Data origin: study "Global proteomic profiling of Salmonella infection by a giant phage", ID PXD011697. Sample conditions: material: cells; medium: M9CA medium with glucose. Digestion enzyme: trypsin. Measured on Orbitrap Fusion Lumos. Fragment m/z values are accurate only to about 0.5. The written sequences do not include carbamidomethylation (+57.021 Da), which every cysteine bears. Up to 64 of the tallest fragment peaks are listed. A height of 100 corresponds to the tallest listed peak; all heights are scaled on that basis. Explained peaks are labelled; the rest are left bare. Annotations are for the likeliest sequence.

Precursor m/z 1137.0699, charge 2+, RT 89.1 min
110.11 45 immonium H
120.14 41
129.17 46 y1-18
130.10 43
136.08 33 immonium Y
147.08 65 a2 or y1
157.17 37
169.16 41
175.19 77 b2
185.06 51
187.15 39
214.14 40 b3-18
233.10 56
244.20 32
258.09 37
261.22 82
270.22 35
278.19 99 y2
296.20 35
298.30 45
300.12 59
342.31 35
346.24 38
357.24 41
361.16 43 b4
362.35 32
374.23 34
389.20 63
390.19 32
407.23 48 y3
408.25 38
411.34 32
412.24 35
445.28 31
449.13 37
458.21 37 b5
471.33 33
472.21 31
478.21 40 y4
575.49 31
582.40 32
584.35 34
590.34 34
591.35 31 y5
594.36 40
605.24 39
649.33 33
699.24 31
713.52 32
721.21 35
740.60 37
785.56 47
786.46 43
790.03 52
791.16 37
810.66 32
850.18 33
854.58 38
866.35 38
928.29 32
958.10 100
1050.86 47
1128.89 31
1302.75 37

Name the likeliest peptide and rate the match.
SSGEPYITHPVAVACILAEMK
How sure: near certain
Next best: none close